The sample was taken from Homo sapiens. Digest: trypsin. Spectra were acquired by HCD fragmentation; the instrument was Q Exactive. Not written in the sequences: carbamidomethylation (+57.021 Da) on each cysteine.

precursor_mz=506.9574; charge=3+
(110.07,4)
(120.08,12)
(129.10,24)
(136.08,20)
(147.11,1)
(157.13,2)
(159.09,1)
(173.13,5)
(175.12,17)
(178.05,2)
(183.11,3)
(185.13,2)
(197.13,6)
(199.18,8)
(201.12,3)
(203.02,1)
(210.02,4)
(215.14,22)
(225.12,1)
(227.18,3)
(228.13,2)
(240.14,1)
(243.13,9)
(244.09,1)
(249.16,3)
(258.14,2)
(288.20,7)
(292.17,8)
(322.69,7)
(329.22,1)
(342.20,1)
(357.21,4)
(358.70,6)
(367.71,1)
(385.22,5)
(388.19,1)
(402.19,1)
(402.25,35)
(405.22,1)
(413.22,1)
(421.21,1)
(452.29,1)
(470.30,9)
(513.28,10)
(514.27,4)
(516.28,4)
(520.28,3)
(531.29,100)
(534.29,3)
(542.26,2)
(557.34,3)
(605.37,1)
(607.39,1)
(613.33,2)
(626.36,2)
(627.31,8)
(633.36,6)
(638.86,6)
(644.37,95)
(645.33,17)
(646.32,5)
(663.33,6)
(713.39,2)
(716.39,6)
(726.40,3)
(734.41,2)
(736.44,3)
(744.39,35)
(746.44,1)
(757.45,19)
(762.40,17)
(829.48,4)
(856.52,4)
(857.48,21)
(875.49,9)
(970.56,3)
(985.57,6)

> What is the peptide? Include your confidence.
- ELYKEVLLENLR (prob. 99%)

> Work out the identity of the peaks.
531.29 y4; 644.37 y5; 744.39 b6-H2O; 402.25 y3; 215.14 a2; 857.48 b7-H2O; 136.08 Y immonium; 757.45 y6; 762.40 b6; 645.33 b5-H2O; 175.12 y1; 513.28 y4-H2O; 470.30 internal KEVL; 243.13 b2; 875.49 b7; 292.17 internal YK; 199.18 internal LL-CO; 322.69 y5++; 288.20 y2; 985.57 y8; 638.86 y10++; 663.33 b5; 385.22 y3-NH3; 357.21 internal KEV; 516.28 b4-H2O; 856.52 y7; 557.34 y9++; 534.29 b4; 520.28 internal YKEV; 227.18 internal LL; 970.56 b8-H2O; 734.41 a6; 626.36 y5-H2O; 258.14 internal KE; 228.13 internal NL; 225.12 b2-H2O; 388.19 b3-H2O; 421.21 internal YKE; 244.09 internal EN; 342.20 internal EVL; 240.14 internal KE-H2O

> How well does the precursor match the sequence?
Theoretical m/z 506.9557; mass error +3.3 ppm.

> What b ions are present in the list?
b2, b4, b5, b6 and b7.